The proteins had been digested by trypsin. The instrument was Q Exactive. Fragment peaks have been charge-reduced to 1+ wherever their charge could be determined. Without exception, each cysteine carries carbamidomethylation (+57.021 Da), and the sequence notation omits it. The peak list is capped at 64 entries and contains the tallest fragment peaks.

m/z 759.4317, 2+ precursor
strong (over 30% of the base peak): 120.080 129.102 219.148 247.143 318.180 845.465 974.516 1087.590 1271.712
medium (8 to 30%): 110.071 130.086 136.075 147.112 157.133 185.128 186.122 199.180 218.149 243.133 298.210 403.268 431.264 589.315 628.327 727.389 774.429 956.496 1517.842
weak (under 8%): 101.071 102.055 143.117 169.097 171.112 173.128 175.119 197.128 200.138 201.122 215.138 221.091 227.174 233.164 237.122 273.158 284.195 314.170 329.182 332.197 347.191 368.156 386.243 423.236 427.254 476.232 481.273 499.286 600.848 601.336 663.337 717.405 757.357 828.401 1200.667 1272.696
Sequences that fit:
1) FVALLEAGKLEEAK: 0.99
Chemical formula: C70H116N16O21; Theoretical neutral mass: 1516.8501 Da; Error: -0.8 ppm; Observed mass: 1516.849 Da
Peak labels: imm(E) = 102.06 | imm(F) = 120.08 | y1-H2O = 129.10 | y1-NH3 = 130.09 | internal VA-CO = 143.12 | y1 = 147.11 | internal AL-CO = 157.13 | internal VA = 171.11 | internal AL = 185.13 | internal GK = 186.12 | internal LL-CO = 199.18 | y2-H2O = 200.14 | y2-NH3 = 201.12 | internal LE-CO = 215.14 | y2 = 218.15 | a2 = 219.15 | internal LL = 227.17 | internal LE = 243.13 | b2 = 247.14 | internal VAL = 284.20 | internal ALL = 298.21 | internal LEA = 314.17 | b3 = 318.18 | y3-H2O = 329.18 | y3 = 347.19 | a4 = 403.27 | y8 2+ = 423.24 | internal ALLE = 427.25 | b4 = 431.26 | y4 = 476.23 | y5 = 589.32 | y11 2+ = 600.85 | y6 = 717.41 | y7 = 774.43 | y8 = 845.47 | y9-H2O = 956.50 | y9 = 974.52 | y10 = 1087.59 | y11 = 1200.67 | y12 = 1271.71 | precursor = 1517.84